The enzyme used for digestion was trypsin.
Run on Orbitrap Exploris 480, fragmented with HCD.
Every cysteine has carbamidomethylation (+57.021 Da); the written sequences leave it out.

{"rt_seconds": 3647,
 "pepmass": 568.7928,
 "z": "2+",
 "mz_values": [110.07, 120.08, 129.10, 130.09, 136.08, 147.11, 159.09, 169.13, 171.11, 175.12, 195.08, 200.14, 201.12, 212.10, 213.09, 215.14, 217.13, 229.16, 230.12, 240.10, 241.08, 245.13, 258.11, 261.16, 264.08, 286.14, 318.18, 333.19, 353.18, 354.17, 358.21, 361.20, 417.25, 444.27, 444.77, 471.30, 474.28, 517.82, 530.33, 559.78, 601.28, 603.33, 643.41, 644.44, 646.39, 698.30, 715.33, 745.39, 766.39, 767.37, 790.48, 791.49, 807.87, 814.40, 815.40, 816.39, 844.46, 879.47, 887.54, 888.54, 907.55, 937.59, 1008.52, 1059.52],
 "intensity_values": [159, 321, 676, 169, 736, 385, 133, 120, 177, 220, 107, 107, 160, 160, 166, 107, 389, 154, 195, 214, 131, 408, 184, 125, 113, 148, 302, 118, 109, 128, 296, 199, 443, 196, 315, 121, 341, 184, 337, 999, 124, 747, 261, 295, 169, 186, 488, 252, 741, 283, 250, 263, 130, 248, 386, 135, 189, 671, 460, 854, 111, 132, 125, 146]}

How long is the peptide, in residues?
8 residues in total.

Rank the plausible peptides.
1. QELYELWR	99%

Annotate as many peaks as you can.
- 175.12: y1
- 361.20: y2
- 474.28: y3
- 603.33: y4
- 766.39: y5
- 879.47: y6
- 1008.52: y7
- 258.11: b2
- 240.10: b2-H2O
- 241.08: b2-NH3
- 353.18: b3-H2O
- 354.17: b3-NH3
- 230.12: a2
- 559.78: p-H2O²⁺
- 136.08: immonium Y
- 159.09: immonium W
Likely co-fragmented peptide: VKEDENVPFLLVGNK, charge 3, m/z 567.65; its peaks: y1 147.11, y4 417.25, y5 530.33, b5 601.28, y6 643.41, b6 715.33, y7 790.48, b7 814.40, y8 887.54